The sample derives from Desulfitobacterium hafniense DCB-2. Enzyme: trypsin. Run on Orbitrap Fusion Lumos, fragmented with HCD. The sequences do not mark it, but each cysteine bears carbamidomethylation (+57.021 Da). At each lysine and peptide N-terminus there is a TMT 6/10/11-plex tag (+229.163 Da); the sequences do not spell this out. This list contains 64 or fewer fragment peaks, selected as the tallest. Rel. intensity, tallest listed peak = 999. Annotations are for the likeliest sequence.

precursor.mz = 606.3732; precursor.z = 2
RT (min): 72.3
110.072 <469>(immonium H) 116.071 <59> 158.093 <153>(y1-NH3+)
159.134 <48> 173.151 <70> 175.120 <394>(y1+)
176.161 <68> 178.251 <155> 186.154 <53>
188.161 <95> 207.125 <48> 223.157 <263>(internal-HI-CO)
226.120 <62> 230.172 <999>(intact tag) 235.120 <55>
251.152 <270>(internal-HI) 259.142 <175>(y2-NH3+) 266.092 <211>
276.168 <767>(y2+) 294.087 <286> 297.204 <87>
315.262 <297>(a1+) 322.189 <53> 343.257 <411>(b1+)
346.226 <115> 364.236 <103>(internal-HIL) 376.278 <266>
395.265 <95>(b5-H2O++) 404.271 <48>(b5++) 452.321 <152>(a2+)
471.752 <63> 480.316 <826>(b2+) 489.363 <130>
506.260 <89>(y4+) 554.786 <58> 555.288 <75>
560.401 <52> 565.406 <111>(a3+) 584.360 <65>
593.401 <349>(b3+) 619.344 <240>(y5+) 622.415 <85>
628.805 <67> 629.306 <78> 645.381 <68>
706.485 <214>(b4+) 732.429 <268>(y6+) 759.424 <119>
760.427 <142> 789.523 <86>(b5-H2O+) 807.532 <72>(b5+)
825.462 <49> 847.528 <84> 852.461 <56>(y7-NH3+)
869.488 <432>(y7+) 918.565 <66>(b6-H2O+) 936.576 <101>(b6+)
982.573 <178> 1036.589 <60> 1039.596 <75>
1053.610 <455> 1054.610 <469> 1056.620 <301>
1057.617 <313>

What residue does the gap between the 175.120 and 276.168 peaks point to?
Gap of 101.048 observed, consistent with residue mass 101.048 for threonine (T).

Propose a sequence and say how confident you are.
1. LHILTETR | 99%

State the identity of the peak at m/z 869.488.
m/z 869.488 is due to y7+, that is, the last 7 residues (HILTETR), charge 1+.